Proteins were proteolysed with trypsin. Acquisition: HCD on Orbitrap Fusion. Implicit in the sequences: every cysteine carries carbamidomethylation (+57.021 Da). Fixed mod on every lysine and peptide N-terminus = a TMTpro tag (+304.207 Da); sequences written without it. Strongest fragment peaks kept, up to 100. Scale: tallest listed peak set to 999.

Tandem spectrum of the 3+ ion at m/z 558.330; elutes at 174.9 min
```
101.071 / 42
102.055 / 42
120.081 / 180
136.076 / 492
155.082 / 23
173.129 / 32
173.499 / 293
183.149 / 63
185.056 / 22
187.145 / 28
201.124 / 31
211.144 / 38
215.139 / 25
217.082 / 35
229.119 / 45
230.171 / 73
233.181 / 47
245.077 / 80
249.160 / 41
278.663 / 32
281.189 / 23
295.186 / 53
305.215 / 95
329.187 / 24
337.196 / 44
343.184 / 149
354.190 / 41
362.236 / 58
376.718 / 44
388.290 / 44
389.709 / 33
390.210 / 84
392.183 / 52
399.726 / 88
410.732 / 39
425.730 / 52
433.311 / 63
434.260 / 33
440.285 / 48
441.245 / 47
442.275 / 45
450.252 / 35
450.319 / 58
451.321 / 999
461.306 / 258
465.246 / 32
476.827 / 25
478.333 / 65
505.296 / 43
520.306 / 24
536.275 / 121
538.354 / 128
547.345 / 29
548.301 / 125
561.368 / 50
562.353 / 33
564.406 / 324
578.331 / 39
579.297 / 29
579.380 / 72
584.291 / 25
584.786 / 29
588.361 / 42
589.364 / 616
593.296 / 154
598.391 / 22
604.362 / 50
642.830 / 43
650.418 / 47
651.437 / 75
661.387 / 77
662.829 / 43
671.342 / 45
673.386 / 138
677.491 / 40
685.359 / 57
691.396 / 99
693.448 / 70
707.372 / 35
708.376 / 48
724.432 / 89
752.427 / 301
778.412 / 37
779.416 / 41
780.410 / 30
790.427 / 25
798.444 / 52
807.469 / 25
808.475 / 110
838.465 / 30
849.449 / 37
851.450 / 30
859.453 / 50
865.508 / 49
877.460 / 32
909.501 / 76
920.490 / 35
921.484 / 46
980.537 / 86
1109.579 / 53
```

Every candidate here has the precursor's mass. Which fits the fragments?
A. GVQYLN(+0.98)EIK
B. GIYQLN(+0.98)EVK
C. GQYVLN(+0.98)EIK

The peptide is GVQYLN(+0.98)EIK (A).

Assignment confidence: 99%
Marked peaks: imm Q at 101.071; imm E at 102.055; imm Y at 136.076; int LN(+0.98)-CO at 201.124; int N(+0.98)E-CO at 217.082; int LN(+0.98) at 229.119; int N(+0.98)E at 245.077; intact tag at 305.215; b1 at 362.236; int YLN(+0.98) at 392.183; a2 at 433.311; y1 at 451.321; b2 at 461.306; a3 at 561.368; y2 at 564.406; b3 at 589.364; y3 at 693.448; a4 at 724.432; b4 at 752.427; y4 at 808.475; b5 at 865.508; b6 at 980.537; b7 at 1109.579